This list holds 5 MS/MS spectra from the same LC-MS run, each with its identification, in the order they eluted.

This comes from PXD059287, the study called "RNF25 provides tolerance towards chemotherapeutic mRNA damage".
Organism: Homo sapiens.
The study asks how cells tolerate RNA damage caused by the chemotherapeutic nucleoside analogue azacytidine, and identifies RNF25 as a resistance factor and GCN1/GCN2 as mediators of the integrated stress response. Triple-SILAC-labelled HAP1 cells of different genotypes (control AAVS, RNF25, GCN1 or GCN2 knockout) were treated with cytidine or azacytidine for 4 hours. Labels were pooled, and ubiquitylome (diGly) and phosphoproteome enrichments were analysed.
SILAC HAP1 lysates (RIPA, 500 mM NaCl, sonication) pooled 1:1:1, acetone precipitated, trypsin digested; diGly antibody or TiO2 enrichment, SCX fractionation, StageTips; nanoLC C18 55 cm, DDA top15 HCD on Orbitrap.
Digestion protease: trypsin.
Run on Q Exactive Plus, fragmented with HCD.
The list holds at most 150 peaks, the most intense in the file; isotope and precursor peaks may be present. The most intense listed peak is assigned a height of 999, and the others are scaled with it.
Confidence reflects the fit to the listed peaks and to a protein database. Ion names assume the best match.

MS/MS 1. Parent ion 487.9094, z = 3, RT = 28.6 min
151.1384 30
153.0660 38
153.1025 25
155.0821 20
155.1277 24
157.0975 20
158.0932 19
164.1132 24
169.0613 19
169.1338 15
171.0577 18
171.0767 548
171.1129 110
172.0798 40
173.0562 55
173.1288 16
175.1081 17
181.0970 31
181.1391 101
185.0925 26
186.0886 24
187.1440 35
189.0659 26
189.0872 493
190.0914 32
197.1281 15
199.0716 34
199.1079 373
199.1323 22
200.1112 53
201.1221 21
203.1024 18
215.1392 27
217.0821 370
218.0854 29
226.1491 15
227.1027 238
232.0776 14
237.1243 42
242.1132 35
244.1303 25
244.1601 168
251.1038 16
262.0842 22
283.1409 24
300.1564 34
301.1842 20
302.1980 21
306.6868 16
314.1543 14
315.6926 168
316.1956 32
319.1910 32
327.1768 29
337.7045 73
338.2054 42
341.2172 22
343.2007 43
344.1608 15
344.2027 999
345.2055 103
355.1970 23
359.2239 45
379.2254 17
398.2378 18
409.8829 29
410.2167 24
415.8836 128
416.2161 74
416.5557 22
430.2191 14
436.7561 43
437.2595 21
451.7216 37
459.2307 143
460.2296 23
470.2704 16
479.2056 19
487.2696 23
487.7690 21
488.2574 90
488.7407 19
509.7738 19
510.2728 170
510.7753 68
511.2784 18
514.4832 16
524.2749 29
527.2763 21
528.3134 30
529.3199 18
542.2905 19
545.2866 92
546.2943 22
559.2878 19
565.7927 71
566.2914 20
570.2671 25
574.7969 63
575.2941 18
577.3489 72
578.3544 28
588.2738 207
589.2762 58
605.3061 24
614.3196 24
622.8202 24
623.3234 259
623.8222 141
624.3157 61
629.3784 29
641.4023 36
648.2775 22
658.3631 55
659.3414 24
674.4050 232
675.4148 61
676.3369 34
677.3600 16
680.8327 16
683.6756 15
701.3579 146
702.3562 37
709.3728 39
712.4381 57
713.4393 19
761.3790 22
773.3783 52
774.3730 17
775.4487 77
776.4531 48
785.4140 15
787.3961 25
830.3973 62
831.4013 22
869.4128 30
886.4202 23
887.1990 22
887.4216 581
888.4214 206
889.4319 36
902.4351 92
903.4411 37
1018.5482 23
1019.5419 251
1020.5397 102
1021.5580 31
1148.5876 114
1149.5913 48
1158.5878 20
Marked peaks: 181.1391 -> y1 +R[+6.0201], 344.2027 -> y2 +Y, 459.2307 -> y3 +D, 588.2738 -> y4 +E, 701.3579 -> y5 +I, 830.3973 -> y6 +E, 887.4216 -> y7 +G, 1019.5419 -> y8 +K[+4.0251], 510.2728 -> y8++, 1148.5876 -> y9 +E, 574.7969 -> y9++, 623.3234 -> y10++ +P, 415.8836 -> y10+++, 680.8327 -> y11++ +D, 217.0821 -> b2 +TD, 164.1132 -> y1-NH3, 327.1768 -> y2-NH3, 570.2671 -> y4-H2O, 869.4128 -> y7-H2O, 565.7927 -> y9-H2O++, 199.0716 -> b2-H2O, 189.0872 -> a2, 199.1079 -> internal PE-CO, 227.1027 -> internal PE, 300.1564 -> internal GEI, 319.1910 -> internal EK[+4.0251]G, 359.2239 -> internal PEK[+4.0251], 545.2866 -> internal PEK[+4.0251]GE, 190.0914 -> a2 isotope, 200.1112 -> internal PE-CO isotope, 218.0854 -> b2 isotope, 345.2055 -> y2 isotope, 416.2161 -> y10+++ isotope, 460.2296 -> y3 isotope, 510.7753 -> y8++ isotope, 511.2784 -> y8++ 2nd isotope, 546.2943 -> internal PEK[+4.0251]GE isotope, 566.2914 -> y9-H2O++ isotope, 575.2941 -> y9++ isotope, 589.2762 -> y4 isotope, 623.8222 -> y10++ isotope, 702.3562 -> y5 isotope, 831.4013 -> y6 isotope, 888.4214 -> y7 isotope, 889.4319 -> y7 2nd isotope, 1020.5397 -> y8 isotope, 1149.5913 -> y9 isotope
Sequence: TDPEK[+4.0251]GEIEDYR[+6.0201], probability 0.99
Error: +2.4 ppm
Share of listed intensity explained: 61%

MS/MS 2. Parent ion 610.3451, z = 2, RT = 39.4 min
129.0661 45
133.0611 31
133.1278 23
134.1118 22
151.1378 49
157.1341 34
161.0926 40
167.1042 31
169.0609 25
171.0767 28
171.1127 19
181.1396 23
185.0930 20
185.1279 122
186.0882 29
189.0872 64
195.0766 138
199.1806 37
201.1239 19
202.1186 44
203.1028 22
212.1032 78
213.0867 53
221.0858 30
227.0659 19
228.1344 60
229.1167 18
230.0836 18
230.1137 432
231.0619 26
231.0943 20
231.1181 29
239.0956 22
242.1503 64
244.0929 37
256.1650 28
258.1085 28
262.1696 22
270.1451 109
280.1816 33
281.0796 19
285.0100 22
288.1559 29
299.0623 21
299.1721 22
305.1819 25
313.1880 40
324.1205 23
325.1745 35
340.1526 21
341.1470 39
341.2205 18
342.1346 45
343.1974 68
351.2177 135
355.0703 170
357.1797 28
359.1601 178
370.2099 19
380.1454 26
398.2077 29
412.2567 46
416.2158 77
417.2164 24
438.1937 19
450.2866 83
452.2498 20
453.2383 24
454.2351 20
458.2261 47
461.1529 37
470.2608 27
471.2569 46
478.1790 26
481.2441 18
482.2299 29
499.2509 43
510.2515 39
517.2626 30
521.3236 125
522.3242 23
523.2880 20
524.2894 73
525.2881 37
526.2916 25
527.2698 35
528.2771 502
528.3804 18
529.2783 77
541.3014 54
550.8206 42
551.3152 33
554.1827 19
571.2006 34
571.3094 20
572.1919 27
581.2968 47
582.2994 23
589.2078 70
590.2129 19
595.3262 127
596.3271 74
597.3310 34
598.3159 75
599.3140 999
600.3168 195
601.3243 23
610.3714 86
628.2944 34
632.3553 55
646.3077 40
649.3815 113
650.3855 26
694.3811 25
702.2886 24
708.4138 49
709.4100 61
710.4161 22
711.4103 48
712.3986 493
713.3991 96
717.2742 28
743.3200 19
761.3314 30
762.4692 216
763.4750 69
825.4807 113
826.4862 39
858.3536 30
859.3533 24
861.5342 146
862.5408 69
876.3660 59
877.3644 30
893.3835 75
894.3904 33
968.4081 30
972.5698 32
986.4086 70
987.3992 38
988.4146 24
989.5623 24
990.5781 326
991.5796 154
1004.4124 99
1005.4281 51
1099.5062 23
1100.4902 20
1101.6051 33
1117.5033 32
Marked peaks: 151.1378 -> y1 +K[+4.0251], 280.1816 -> y2 +E, 351.2177 -> y3 +A, 450.2866 -> y4 +V, 521.3236 -> y5 +A, 649.3815 -> y6 +Q, 762.4692 -> y7 +L, 861.5342 -> y8 +V, 990.5781 -> y9 +E, 230.1137 -> b2 +TQ, 359.1601 -> b3 +E, 458.2261 -> b4 +V, 571.3094 -> b5 +L, 133.1278 -> y1-H2O, 134.1118 -> y1-NH3, 262.1696 -> y2-H2O, 632.3553 -> y6-NH3, 972.5698 -> y9-H2O, 1101.6051 -> y10-NH3, 550.8206 -> y10-H2O++, 212.1032 -> b2-H2O, 213.0867 -> b2-NH3, 341.1470 -> b3-H2O, 202.1186 -> a2, 242.1503 -> internal AVA, 299.1721 -> internal QAV, 313.1880 -> internal LQA, 341.2205 -> internal VLQ, 357.1797 -> internal QEV, 370.2099 -> internal QAVA, 412.2567 -> internal VLQA, 470.2608 -> internal QEVL, 231.1181 -> b2 isotope, 522.3242 -> y5 isotope, 650.3855 -> y6 isotope, 763.4750 -> y7 isotope, 862.5408 -> y8 isotope, 991.5796 -> y9 isotope
Sequence: TQEVLQAVAEK[+4.0251], probability 0.99
Error: -0.1 ppm
Share of listed intensity explained: 31%

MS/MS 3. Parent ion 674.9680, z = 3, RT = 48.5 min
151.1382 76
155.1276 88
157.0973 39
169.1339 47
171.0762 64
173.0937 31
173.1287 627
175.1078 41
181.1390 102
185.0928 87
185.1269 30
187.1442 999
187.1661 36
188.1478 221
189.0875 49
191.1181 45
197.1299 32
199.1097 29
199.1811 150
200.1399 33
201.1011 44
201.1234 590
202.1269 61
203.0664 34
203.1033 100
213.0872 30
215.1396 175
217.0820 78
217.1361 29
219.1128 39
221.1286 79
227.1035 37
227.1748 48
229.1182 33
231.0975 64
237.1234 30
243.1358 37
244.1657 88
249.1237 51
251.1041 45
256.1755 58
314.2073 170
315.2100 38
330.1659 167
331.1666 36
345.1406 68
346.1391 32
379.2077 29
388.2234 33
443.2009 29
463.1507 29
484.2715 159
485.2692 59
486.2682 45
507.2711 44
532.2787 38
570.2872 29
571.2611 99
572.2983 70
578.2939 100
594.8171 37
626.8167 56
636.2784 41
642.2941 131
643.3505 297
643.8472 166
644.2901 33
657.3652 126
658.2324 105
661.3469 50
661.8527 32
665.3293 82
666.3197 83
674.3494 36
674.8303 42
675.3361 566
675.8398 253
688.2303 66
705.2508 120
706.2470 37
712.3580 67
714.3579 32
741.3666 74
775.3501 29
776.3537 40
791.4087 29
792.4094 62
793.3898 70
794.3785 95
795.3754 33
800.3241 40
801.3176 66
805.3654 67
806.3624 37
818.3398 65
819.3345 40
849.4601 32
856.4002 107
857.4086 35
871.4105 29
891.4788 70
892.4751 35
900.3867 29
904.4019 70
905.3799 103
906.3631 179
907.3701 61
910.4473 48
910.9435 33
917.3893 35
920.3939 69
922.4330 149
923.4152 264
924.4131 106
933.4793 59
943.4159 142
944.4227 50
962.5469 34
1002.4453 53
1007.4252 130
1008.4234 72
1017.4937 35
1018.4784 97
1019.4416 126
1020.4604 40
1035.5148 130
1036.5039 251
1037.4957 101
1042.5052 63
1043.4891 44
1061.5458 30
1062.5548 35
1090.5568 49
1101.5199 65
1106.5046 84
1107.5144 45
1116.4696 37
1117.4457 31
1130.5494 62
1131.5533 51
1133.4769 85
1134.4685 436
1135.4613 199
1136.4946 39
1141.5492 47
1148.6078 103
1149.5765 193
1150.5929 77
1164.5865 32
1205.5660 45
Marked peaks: 181.1390 -> y1 +R[+6.0201], 443.2009 -> y3 +M[+15.9949]D, 571.2611 -> y4 +Q, 642.2941 -> y5 +A, 805.3654 -> y6 +Y, 920.3939 -> y7 +D, 1007.4252 -> y8 +S, 1106.5046 -> y9 +V, 1205.5660 -> y10 +V, 217.0820 -> b2 +TD, 463.1507 -> b4 +MD, 705.2508 -> b6 +NQ, 818.3398 -> b7 +I, 917.3893 -> b8 +V, 379.2077 -> y3-CH4SO, 741.3666 -> y6-CH4SO, 688.2303 -> b6-NH3, 800.3241 -> b7-H2O, 801.3176 -> b7-NH3, 900.3867 -> b8-NH3, 189.0875 -> a2, 806.3624 -> y6 isotope, 1008.4234 -> y8 isotope, 1107.5144 -> y9 isotope
Sequence: TDMDNQIVVSDYAQM[+15.9949]DR[+6.0201], probability 0.90
Error: +2.8 ppm
Share of listed intensity explained: 12%

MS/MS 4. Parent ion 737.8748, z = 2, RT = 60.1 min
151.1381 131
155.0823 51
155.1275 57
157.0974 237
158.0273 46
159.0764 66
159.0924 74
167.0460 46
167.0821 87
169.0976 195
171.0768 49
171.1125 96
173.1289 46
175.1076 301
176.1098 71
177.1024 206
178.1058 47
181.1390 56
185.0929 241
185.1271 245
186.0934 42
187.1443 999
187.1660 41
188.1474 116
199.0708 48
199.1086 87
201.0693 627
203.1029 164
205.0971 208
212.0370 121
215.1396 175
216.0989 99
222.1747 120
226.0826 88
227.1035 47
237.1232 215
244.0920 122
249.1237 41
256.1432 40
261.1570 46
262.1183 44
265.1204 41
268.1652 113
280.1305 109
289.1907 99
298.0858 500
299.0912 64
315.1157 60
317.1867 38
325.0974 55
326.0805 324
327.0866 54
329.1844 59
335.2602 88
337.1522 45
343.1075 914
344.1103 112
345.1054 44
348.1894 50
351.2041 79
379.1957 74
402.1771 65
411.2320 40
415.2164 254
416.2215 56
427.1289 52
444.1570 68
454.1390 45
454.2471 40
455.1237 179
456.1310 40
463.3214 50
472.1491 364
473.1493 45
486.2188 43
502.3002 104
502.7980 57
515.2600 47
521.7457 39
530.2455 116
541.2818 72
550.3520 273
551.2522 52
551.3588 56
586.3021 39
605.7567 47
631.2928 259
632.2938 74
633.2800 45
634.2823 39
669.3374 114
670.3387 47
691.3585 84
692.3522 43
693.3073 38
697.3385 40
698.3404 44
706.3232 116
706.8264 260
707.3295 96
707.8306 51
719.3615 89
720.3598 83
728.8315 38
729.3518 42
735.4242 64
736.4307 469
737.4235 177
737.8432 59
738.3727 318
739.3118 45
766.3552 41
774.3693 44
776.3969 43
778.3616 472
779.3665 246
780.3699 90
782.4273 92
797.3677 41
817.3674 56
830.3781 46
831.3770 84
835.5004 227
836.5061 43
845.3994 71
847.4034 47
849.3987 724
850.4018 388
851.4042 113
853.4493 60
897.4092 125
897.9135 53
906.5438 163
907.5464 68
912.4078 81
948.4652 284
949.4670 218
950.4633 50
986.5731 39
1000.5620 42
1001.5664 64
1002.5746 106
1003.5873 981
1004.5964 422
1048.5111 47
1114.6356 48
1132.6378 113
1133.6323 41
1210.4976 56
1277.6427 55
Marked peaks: 151.1381 -> y1 +K[+4.0251], 222.1747 -> y2 +A, 335.2602 -> y3 +L, 463.3214 -> y4 +Q, 550.3520 -> y5 +S, 835.5004 -> y7 +VW, 906.5438 -> y8 +A, 1003.5873 -> y9 +P, 502.3002 -> y9++, 1132.6378 -> y10 +E, 343.1075 -> b2 +C[+125.0477]N, 472.1491 -> b3 +E, 986.5731 -> y9-NH3, 1114.6356 -> y10-H2O, 325.0974 -> b2-H2O, 326.0805 -> b2-NH3, 454.1390 -> b3-H2O, 455.1237 -> b3-NH3, 201.0693 -> a1, 315.1157 -> a2, 444.1570 -> a3, 729.3518 -> precursor-NH3++, 268.1652 -> internal PAV, 329.1844 -> internal SQL, 402.1771 -> internal WSQ, 454.2471 -> internal PAVW, 515.2600 -> internal WSQL, 541.2818 -> internal PAVWS, 669.3374 -> internal PAVWSQ, 159.0924 -> immonium W, 327.0866 -> b2-NH3 isotope, 344.1103 -> b2 isotope, 456.1310 -> b3-NH3 isotope, 473.1493 -> b3 isotope, 502.7980 -> y9++ isotope, 551.3588 -> y5 isotope, 670.3387 -> internal PAVWSQ isotope, 836.5061 -> y7 isotope, 907.5464 -> y8 isotope, 1004.5964 -> y9 isotope, 1133.6323 -> y10 isotope
Sequence: C[+125.0477]NEPAVWSQLAK[+4.0251], probability 0.90

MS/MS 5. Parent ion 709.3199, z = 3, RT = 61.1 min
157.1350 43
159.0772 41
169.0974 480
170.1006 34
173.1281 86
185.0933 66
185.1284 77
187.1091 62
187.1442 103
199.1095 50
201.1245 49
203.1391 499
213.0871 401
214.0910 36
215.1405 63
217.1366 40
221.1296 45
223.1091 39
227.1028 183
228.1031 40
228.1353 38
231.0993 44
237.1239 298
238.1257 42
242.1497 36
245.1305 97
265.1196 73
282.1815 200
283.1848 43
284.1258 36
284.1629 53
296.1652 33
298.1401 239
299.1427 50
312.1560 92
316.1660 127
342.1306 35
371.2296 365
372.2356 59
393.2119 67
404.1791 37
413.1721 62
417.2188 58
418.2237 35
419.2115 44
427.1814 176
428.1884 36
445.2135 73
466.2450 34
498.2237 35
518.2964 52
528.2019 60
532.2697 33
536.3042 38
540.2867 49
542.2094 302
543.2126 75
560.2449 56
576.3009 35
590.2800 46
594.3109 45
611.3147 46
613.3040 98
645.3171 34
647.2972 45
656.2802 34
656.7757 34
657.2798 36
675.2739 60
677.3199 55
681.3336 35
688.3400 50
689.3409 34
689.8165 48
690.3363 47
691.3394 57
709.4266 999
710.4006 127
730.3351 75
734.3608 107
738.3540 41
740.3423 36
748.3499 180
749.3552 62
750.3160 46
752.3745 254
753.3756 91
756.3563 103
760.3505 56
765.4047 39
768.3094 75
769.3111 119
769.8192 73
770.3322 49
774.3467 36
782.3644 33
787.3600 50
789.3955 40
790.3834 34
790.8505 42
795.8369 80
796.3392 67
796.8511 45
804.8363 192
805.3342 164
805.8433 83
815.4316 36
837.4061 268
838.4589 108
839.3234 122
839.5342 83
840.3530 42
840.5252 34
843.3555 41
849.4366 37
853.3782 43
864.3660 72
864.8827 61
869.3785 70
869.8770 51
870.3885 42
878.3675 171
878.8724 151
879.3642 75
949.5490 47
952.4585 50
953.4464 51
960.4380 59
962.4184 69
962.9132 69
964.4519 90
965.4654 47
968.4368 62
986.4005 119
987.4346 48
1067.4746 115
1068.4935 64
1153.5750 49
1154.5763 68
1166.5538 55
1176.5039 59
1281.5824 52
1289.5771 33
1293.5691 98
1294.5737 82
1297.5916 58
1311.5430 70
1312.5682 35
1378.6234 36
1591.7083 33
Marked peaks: 203.1391 -> y2 +LA, 371.2296 -> y4 +PA, 518.2964 -> y5 +F, 815.4316 -> y8 +PEA, 1067.4746 -> y10 +D[+21.9819]D, 1166.5538 -> y11 +V, 1281.5824 -> y12 +D, 1378.6234 -> y13 +P, 590.2800 -> b6, 677.3199 -> b7 +S, 748.3499 -> b8 +A, 960.4380 -> b10 +PD, 1311.5430 -> b13 +VD[+21.9819]D, 656.2802 -> b13++, 769.3111 -> b15++ +PE, 804.8363 -> b16++ +A, 878.3675 -> b17++ +F, 962.4184 -> b19++ +PA, 185.1284 -> y2-H2O, 730.3351 -> b8-H2O, 795.8369 -> b16-H2O++, 869.3785 -> b17-H2O++, 282.1815 -> internal PAL, 284.1258 -> internal APD, 298.1401 -> internal PEA, 312.1560 -> internal PDV, 316.1660 -> internal AFP, 342.1306 -> internal DPE, 613.3040 -> internal PEAFPA, 283.1848 -> internal PAL isotope, 299.1427 -> internal PEA isotope, 372.2356 -> y4 isotope, 656.7757 -> b13++ isotope, 657.2798 -> b13++ 2nd isotope, 749.3552 -> b8 isotope, 769.8192 -> b15++ isotope, 796.3392 -> b16-H2O++ isotope, 805.3342 -> b16++ isotope, 805.8433 -> b16++ 2nd isotope, 869.8770 -> b17-H2O++ isotope, 878.8724 -> b17++ isotope, 962.9132 -> b19++ isotope
Sequence: TDKSSASAPDVDDPEAFPALA with a sodium ion in place of a proton (+21.982 Da) (unlocalised), probability 0.90